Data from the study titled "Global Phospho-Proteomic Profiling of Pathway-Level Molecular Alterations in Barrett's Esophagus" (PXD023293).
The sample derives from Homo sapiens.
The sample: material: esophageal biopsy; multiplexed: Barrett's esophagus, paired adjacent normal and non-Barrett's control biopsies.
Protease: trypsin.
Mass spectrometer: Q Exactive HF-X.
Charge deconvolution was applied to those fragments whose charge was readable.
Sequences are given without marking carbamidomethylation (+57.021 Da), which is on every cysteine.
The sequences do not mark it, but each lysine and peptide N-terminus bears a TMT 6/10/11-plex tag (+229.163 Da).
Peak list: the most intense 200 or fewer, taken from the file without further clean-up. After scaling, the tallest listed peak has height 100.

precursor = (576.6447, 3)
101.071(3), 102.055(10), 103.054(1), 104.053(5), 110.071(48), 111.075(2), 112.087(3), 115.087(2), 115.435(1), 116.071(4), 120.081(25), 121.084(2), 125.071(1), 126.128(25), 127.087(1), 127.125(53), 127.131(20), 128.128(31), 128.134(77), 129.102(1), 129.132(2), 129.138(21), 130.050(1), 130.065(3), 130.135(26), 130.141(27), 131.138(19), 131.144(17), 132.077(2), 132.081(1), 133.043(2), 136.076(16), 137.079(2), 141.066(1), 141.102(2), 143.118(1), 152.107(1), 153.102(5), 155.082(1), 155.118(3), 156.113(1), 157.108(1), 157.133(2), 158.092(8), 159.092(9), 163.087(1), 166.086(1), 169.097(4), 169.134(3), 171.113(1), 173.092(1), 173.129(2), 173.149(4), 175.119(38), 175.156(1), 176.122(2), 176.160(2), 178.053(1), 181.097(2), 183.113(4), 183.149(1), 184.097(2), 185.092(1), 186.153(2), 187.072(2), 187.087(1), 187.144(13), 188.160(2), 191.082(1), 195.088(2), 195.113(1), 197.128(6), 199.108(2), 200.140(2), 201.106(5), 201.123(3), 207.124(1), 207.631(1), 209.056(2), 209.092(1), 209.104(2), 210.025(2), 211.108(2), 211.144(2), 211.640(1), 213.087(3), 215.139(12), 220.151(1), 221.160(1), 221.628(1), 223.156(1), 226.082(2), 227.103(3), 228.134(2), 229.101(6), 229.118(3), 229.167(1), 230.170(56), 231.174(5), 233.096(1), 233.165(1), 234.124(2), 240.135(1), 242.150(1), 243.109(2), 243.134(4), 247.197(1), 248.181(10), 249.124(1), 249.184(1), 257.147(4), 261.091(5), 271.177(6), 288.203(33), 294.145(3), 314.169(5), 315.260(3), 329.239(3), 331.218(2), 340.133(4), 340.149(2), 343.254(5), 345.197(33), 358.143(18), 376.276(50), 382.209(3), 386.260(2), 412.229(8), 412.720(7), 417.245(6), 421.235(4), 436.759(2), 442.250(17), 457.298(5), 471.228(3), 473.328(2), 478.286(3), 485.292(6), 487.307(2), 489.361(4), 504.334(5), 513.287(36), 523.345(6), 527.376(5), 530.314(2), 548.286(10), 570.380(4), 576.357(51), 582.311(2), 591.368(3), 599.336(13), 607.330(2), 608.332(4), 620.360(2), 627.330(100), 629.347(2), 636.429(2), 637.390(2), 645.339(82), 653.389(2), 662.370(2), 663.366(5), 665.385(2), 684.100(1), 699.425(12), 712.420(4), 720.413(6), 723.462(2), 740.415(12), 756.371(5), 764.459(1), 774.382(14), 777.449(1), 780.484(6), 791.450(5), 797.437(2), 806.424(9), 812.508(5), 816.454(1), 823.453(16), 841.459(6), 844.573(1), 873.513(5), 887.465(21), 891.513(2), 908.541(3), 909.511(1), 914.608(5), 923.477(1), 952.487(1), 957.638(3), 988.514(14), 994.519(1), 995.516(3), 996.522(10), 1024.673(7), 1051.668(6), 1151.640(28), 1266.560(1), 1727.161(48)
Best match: DPANITLEPMEIR
Estimated confidence: high
Not ruled out: nothing close
PTMs: only the fixed ones; Error: -0.2 ppm; Bond coverage: 12 of 12; Source protein: Lysosomal alpha-mannosidase (MAN2B1, O00754); Position in protein: 986-998; Measured neutral mass: 1726.912 Da; Peptide ends: one end was not made by the enzyme; Residues the ladder does not order: none
Fragment annotation: y1 at 175.119, y2 at 288.203, y3 at 417.245, y4 at 548.286, y5 at 645.339, y6 at 774.382, y7 at 887.465, y8 at 988.514, b1 at 345.197, b2 at 442.250, b3 at 513.287, b4 at 627.330, b5 at 740.415, b6 at 841.459, y1-H2O at 157.108, y1-NH3 at 158.092, y2-NH3 at 271.177, y5-H2O++ at 314.169, y6-H2O at 756.371, b6-H2O at 823.453, a3 at 485.292, a4 at 599.336, a5 at 712.420, int PA-CO at 141.102, int PA at 169.097, int IT-CO at 187.144, int IT-H2O at 197.128, int EP-CO at 199.108, int NI-CO at 200.140, int PM-CO at 201.106, int EP-H2O at 209.092, int IT at 215.139, int EP at 227.103, int NI at 228.134, int PM at 229.101, int ME-CO at 233.096, int LE at 243.134, int ME at 261.091, int EPM-H2O at 340.133, int EPM at 358.143, int LEPM at 471.228, imm. E at 102.055, imm. M at 104.053, imm. R-NH3 at 112.087, whole tag at 230.170, reporter at 126.128, reporter at 127.125, reporter at 127.131, reporter at 128.128, reporter at 128.134, reporter at 129.132, reporter at 129.138, reporter at 130.135, reporter at 130.141, reporter at 131.138, reporter at 131.144, y1 M+1 at 176.122, whole tag M+1 at 231.174